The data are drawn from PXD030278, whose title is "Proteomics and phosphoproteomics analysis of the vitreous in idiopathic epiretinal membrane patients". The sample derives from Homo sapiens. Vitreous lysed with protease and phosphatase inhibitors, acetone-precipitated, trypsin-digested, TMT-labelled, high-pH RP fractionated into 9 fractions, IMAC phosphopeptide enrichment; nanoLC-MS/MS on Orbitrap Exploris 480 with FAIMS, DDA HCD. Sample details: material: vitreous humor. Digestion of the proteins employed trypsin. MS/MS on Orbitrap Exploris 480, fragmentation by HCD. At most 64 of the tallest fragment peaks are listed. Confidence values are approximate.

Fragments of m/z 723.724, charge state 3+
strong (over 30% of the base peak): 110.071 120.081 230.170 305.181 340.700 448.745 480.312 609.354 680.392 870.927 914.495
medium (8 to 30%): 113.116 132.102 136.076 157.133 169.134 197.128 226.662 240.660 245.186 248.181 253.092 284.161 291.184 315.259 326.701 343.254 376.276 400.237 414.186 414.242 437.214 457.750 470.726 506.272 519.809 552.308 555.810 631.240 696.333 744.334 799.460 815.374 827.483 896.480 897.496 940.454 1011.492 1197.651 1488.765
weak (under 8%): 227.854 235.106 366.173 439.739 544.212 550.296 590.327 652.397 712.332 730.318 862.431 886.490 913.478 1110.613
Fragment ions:
mz,ion
132.102,y1 +L
245.186,y2 +L
343.254,b1 +[+229.1629]-L
480.312,b2 +H
240.660,b2^2
609.354,b3 +E
305.181,b3^2
680.392,b4 +A
340.700,b4^2
914.495,b6 +FS
457.750,b6^2
506.272,b7^2 +P
1110.613,b8 +V
555.810,b8^2
1197.651,b9 +S
1488.765,b11 +YQ
870.927,b13^2 +HD
896.480,b6-18
448.745,b6-18^2
590.327,b9-18^2
315.259,a1
652.397,a4
169.134,internal-PV-28
197.128,internal-PV
235.106,internal-FS
253.092,internal-HD
284.161,internal-SPV
366.173,internal-HDL
437.214,internal-HDLA
544.212,internal-YQHD
110.071,imm. H
120.081,imm. F
136.076,imm. Y
230.170,whole tag
Proposed sequence: [+229.1629]-LHEAFSPVSYQHDLALL
Assignment confidence: 0.99
Mods: a TMT 6/10/11-plex tag on the N-terminus | Monoisotopic mass: 2168.1469 Da | Share of listed intensity explained: 72% | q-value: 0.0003 | Protein: Coagulation factor XII (F12, P00748) | Protein's organism: Homo sapiens | Specificity: one end was not made by the enzyme | Residues the ladder does not order: F5-S6, Y10-Q11, H12-D13, L14-A15